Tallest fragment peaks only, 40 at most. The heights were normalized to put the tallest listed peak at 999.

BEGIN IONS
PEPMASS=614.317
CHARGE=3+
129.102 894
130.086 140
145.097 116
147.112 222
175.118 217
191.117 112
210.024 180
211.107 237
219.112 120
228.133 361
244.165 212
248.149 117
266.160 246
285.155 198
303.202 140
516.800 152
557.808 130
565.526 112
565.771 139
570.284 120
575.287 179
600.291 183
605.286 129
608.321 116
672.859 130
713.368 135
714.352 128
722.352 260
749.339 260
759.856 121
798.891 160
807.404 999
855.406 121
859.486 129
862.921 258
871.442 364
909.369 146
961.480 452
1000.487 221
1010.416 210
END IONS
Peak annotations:
147.112 y1
303.202 y3
600.291 y5
871.442 y8
1000.487 y9
722.352 y13^2+
807.404 y15^2+
228.133 b2
285.155 b3
129.102 y1-H2O
130.086 y1-NH3
798.891 y15-NH3^2+
862.921 y16-NH3^2+
211.107 b2-NH3
Peptide call: VQGINSNKESALC[Carbamidomethyl]HGVK 99%
Modified residues: carbamidomethylation on C13 | Formula: C76H129N25O26S | Intensity explained: 52% | Cleavages seen: 8 of 16 | Taxon: Mus musculus

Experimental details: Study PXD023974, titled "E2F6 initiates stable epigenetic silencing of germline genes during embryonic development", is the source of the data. The sample under study is from Mus musculus. Experimental condition: strain: E14TG2a embryonic stem cells; material: nuclear extract; genotype: control (no tagged E2F6); treatment: anti-HA immunoprecipitation. Spectrometer: Q Exactive Plus.